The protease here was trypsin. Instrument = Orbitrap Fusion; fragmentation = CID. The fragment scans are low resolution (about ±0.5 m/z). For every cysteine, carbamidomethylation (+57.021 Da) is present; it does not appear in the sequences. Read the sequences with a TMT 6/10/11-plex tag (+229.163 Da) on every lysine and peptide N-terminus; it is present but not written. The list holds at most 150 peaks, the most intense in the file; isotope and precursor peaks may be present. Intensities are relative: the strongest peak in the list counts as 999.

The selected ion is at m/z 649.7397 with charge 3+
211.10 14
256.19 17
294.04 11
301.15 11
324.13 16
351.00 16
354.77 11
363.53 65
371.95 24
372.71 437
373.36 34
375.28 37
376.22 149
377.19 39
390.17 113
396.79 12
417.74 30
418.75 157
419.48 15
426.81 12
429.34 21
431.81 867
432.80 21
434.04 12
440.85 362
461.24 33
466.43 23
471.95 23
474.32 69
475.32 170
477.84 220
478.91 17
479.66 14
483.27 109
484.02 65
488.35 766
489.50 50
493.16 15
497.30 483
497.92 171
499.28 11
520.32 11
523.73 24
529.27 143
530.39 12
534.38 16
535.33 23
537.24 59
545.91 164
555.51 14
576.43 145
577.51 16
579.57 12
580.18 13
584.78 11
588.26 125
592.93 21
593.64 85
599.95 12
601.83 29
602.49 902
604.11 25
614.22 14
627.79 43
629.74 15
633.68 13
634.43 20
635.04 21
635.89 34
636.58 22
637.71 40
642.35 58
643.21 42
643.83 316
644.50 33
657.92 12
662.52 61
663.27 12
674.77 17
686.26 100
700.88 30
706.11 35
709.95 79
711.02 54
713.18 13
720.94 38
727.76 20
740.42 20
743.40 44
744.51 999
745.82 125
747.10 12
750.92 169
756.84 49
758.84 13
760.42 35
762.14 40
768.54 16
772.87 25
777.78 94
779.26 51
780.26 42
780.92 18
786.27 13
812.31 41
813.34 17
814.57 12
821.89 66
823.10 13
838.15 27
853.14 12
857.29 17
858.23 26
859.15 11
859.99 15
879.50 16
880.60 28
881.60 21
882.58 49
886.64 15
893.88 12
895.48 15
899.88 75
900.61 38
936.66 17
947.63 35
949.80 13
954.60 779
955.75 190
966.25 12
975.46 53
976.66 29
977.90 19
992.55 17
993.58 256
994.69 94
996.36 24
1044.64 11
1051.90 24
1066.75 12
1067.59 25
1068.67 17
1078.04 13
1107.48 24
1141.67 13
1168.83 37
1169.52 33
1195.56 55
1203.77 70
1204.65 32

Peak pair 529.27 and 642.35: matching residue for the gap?
The distance between the peaks is 113.08, which fits the residue mass of leucine or isoleucine (L/I), 113.08.

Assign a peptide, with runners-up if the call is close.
{"LGEIHTLPLPASLK": "99%"}

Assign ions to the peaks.
376.22: y1
576.43: y3
744.51: y5
372.71: y5^2
954.60: y7
477.84: y7^2
1067.59: y8
1168.83: y9
709.95: y11^2
529.27: b3
642.35: b4
390.17: b5^2
880.60: b6
440.85: b6^2
993.58: b7
497.30: b7^2
545.91: b8^2
1203.77: b9
602.49: b9^2
686.26: b11^2
488.35: b7-H2O^2
593.64: b9-H2O^2
643.83: precursor-H2O^3
377.19: y1 13C
530.39: b3 13C
577.51: y3 13C
955.75: y7 13C
994.69: b7 13C
1068.67: y8 13C
1204.65: b9 13C

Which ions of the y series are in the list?
y1, y3, y5, y7, y8, y9 and y11.